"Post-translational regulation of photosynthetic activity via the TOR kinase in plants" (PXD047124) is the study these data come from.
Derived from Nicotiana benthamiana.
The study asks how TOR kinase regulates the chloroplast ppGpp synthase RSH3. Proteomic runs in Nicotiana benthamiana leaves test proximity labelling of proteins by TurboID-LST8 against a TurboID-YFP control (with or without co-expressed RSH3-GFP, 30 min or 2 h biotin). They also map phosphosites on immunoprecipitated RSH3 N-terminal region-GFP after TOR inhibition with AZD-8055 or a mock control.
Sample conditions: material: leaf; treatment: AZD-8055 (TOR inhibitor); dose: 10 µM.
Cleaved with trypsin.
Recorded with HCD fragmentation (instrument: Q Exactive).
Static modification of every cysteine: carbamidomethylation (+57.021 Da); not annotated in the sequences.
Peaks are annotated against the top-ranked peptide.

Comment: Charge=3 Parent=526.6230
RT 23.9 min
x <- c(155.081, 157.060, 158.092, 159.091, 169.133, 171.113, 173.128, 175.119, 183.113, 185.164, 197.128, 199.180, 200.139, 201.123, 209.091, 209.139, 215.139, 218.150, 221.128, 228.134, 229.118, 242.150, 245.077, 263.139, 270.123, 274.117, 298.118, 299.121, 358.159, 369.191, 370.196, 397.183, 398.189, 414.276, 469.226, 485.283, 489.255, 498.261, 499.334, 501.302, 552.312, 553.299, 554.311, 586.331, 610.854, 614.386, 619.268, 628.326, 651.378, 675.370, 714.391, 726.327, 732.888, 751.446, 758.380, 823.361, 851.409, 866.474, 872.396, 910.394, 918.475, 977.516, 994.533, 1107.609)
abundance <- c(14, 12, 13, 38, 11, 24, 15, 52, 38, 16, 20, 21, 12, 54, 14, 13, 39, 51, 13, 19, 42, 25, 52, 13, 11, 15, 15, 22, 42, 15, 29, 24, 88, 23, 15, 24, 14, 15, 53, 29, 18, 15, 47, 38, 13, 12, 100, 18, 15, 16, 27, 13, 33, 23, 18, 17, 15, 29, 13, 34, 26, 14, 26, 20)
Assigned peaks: 200.139 (y2-H2O+) | 201.123 (a2+) | 218.150 (y2+) | 229.118 (b2+) | 242.150 (y5-H2O++) | 358.159 (b3+) | 414.276 (y4+) | 489.255 (y9-NH3++) | 501.302 (y5+) | 554.311 (y10++) | 610.854 (y11++) | 614.386 (y6+) | 675.370 (y12++) | 732.888 (y13++) | 751.446 (y7+) | 866.474 (y8+) | 994.533 (y9+) | 1107.609 (y10+)
Putative IDs:
#1 IDEIIQDHISPVAK: 99%
PTMs: none | Formula: C70H116N18O23 | Monoisotopic mass: 1576.8461 Da | Bond coverage: 11 of 13 | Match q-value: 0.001 | Observed mass: 1576.847 Da